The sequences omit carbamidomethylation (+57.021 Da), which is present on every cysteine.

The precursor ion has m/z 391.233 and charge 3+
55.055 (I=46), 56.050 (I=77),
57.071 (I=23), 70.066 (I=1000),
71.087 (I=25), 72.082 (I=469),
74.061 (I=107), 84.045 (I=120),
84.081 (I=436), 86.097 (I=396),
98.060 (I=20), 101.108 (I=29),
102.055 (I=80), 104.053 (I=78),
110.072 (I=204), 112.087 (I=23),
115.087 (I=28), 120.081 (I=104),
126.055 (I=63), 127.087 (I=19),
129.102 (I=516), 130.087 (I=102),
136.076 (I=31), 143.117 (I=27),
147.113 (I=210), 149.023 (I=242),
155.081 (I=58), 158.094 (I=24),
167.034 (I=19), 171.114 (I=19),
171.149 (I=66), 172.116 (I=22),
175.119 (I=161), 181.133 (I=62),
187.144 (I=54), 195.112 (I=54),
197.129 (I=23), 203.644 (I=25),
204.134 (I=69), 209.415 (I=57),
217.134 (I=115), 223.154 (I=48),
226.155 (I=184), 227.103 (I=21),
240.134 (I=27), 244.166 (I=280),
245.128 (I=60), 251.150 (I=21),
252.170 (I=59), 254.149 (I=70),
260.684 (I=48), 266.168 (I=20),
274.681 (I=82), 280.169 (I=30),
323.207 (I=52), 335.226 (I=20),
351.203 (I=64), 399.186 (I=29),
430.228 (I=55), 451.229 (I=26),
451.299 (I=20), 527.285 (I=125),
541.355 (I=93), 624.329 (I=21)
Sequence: KKPPPPPPEGK
Estimated confidence: high
Modifications: none
Share of listed intensity explained: 48%
Protein's organism: Felis catus
Measured neutral mass: 1170.677 Da
Stretches of unproven order: P8-E9
Fragment ions: 70.066 immonium P | 74.061 y1 2+ | 84.045 immonium E-H2O | 84.081 immonium K-NH3 | 101.108 a1 | 102.055 immonium E | 129.102 b2 2+ | 130.087 y1-NH3 | 147.113 y1 | 204.134 y2 | 226.155 b4 2+ | 266.168 b5-NH3 2+ | 274.681 b5 2+ | 323.207 b6 2+ | 430.228 y4 | 451.299 b4 | 527.285 y5 | 624.329 y6

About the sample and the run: This sample is of Felis catus origin. Sample details: material: brain tissue; health: healthy. Protein cleavage by trypsin. Spectra from Q Exactive HF, fragmentation method HCD.